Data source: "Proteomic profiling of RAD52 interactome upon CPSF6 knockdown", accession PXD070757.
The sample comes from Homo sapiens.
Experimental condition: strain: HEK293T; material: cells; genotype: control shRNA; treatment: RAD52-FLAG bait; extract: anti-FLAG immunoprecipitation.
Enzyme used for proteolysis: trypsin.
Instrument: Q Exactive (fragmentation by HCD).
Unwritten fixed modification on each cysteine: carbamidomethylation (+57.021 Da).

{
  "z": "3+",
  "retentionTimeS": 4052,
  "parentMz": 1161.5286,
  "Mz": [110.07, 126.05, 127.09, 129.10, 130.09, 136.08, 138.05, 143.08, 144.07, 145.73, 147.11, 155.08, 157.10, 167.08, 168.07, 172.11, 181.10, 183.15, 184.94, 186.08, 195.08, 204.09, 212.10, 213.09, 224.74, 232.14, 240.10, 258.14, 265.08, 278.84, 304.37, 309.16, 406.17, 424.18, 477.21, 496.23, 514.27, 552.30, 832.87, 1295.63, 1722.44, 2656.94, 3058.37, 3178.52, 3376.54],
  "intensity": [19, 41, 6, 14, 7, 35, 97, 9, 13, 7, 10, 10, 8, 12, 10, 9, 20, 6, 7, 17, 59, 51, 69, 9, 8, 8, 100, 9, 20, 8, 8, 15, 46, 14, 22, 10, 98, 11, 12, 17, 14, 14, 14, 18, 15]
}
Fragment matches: no ion series assigned
Possible peptides: unidentified
Observed mass: 3481.564 Da